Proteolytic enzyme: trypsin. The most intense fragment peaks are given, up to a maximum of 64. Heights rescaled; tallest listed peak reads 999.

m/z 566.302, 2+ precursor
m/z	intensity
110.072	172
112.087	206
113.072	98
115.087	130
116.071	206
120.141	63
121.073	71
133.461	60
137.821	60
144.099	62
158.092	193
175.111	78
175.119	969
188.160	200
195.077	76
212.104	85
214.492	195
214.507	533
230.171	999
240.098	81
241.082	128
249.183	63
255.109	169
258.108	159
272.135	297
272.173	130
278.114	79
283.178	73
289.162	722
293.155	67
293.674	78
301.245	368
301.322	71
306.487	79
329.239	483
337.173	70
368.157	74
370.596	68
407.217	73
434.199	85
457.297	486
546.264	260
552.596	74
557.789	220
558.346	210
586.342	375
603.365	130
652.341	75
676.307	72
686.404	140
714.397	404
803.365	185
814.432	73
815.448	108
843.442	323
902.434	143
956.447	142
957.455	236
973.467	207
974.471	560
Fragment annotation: 175.12: y1 +R | 289.16: y2 +N | 546.26: y4 +QE | 803.37: y6 +QE | 329.24: b1 +(tmt)-V | 457.30: b2 +Q | 586.34: b3 +E | 714.40: b4 +Q | 843.44: b5 +E | 158.09: y1-NH3 | 272.14: y2-NH3 | 301.25: a1 | 558.35: a3 | 686.40: a4 | 815.45: a5 | 557.79: parent-NH3++ | 240.10: internal QE-H2O | 258.11: internal QE | 112.09: immonium R-NH3 | 230.17: tag ion
Peptide: (tmt)-VQEQENR - confident
PTMs: a TMT 6/10/11-plex tag on the N-terminus; Formula: C43[13C]4H79N14[15N]O17; Monoisotopic mass: 1130.5883 Da; Bond coverage: 6 of 6; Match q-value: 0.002; Observed mass: 1130.589 Da; Order taken from the database: none